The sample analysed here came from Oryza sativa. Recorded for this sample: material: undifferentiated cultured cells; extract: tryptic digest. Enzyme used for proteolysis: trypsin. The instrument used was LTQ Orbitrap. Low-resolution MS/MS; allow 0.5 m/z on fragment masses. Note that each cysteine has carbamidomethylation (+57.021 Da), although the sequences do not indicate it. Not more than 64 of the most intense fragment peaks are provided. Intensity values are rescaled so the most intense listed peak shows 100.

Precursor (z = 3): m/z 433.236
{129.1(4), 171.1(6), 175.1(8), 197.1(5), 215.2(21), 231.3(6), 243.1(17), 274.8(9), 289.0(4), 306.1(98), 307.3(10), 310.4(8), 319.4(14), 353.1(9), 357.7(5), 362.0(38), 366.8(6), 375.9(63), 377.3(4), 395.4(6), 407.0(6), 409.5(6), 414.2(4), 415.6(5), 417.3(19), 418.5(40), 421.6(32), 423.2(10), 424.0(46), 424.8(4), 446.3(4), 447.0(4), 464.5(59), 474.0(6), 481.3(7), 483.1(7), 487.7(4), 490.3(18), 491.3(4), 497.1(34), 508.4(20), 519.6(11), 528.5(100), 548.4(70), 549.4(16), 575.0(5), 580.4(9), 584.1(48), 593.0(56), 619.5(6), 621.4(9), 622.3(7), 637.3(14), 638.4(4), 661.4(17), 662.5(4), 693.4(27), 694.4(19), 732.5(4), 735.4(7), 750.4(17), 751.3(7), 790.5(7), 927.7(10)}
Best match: LEKHELLEMR
Confidence: 99%
Elemental formula: C56H96N16O17S | Monoisotopic mass: 1296.6860 Da | Explained intensity: 62% | Bond coverage: 8 of 9
Matched peaks: {"y1": 175.1, "y2": 306.1, "y4": 548.4, "y4^2": 274.8, "y5": 661.4, "y6": 790.5, "y7": 927.7, "y7^2": 464.5, "y8^2": 528.5, "y9^2": 593.0, "b2": 243.1, "b4": 508.4, "b5": 637.3, "b5^2": 319.4, "b6": 750.4, "b6^2": 375.9, "b8^2": 497.1, "y3-H2O": 417.3, "b4-H2O": 490.3, "b7-H2O^2": 423.2, "a2": 215.2, "y4 M+1": 549.4, "b5 M+1": 638.4, "y5 M+1": 662.5, "b6 M+1": 751.3}